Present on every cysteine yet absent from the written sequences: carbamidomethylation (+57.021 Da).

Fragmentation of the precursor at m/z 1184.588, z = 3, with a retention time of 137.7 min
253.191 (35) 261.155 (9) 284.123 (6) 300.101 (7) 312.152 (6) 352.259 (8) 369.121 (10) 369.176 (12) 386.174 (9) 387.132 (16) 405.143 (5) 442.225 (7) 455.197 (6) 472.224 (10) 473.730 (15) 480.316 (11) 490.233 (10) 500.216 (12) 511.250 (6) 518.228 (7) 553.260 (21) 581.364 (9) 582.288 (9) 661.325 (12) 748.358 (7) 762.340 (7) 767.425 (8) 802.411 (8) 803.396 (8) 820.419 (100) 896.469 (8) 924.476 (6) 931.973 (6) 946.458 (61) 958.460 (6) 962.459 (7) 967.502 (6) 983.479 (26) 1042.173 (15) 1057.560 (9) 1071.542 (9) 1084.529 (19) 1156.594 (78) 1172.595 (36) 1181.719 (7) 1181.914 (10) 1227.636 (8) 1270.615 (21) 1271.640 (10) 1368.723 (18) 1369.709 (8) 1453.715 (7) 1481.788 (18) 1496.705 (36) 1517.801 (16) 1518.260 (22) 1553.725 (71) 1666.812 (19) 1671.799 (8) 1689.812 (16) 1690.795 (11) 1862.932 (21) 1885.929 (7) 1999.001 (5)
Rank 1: EGMSLPISIFKDQQDPVIGPEWTYPGIYENK
Probability correct: 90%
Chemical formula: C163H243N37O50S
Residues whose order the peaks leave open: E1-S4, P6-D15, P16-V17, P20-E21, P25-I27, Y28-E29, N30-K31
Peak annotations:
820.419: y7
1553.725: y13
1496.705: y12
983.479: y8
1270.615: y10
1862.932: y16
553.260: y4
1666.812: y14
1084.529: y9
387.132: b4-H2O
1689.812: b15
500.216: b5-H2O
490.233: a5
261.155: y2
803.396: y7-NH3
1671.799: b15-H2O
802.411: y7-H2O
1885.929: b17
518.228: b5
300.101: b3-H2O
284.123: internal GPE
931.973: y16(2+)
405.143: b4
1999.001: b18

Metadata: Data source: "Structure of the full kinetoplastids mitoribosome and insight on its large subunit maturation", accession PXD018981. Species in the dataset: Leishmania tarentolae and Trypanosoma cruzi cruzi. The protease here was trypsin. Data acquired on Q Exactive.